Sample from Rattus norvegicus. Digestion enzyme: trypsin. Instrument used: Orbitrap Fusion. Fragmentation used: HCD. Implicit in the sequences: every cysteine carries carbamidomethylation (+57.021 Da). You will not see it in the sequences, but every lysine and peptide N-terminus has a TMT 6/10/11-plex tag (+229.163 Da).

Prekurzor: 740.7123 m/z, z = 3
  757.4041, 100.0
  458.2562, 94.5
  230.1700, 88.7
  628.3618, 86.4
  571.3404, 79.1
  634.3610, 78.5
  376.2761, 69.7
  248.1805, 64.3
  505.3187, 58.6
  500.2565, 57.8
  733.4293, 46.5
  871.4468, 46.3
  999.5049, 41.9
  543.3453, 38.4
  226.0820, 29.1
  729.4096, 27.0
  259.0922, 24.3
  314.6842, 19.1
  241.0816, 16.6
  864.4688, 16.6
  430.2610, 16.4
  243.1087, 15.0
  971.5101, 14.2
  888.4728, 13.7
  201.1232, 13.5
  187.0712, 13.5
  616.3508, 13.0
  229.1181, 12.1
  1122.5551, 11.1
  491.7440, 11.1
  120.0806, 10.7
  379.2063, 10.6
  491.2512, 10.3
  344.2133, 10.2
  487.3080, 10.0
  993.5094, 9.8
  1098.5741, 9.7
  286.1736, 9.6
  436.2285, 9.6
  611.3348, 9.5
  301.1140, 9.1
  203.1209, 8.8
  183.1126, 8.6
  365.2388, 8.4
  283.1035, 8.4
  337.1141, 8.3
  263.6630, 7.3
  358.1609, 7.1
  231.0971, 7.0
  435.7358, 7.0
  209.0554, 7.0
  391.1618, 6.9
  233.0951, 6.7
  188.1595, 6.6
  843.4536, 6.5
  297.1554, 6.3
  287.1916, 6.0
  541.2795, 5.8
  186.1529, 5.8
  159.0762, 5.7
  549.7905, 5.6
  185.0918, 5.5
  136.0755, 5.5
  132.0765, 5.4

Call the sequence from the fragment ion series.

The neutral mass is 2219.115 Da for the 3+ precursor at m/z 740.7123.

For the y series, read from the C-terminus and start from water plus a proton (19.018):
y1 376.2761: +357.2583 = K(+229.16)
y2 505.3187: +129.0426 = E
y3 634.3610: +129.0423 = E
y4 733.4293: +99.0683 = V
y5 864.4688: +131.0395 = M
y6 993.5094: +129.0406 = E
y7 1122.5551: +129.0457 = E
How far from the last y ion to MH+? 1097.57 = a gap, left open

b ions in order from the N-terminus, measured from a proton (1.007):
b1 287.1916: +286.1843 = G with the terminal +229.16
b2 344.2133: +57.0217 = G
b3 458.2562: +114.0429 = N
b4 571.3404: +113.0842 = L/I
b5 628.3618: +57.0214 = G
b6 757.4041: +129.0423 = E
b7 871.4468: +114.0427 = N
b8 999.5049: +128.0581 = Q
b9 1098.5741: +99.0692 = V

The peptide matched here is GGNLGENQVEEMVEEK; its mass is calculated as 2219.115 Da. These steps cannot tell L from I.

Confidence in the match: very high
Fragment assignments: y1 = 376.2761 | y2 = 505.3187 | y3 = 634.3610 | y4 = 733.4293 | y5 = 864.4688 | y6 = 993.5094 | y7 = 1122.5551 | b1 = 287.1916 | b2 = 344.2133 | b3 = 458.2562 | b4 = 571.3404 | b5 = 628.3618 | b6 = 757.4041 | b7 = 871.4468 | b8 = 999.5049 | b9 = 1098.5741 | y2-18 = 487.3080 | y3-18 = 616.3508 | b5-17 = 611.3348 | a3 = 430.2610 | a4 = 543.3453 | a6 = 729.4096 | a7 = 843.4536 | a8 = 971.5101 | internal GE-28 = 159.0762 | internal GE = 187.0712 | internal VE-28 = 201.1232 | internal VE = 229.1181 | internal EE-28 = 231.0971 | internal EE-18 = 241.0816 | internal NQ = 243.1087 | internal EE = 259.0922 | internal GEN-18 = 283.1035 | internal GEN = 301.1140 | internal VEE = 358.1609 | tag ion = 230.1700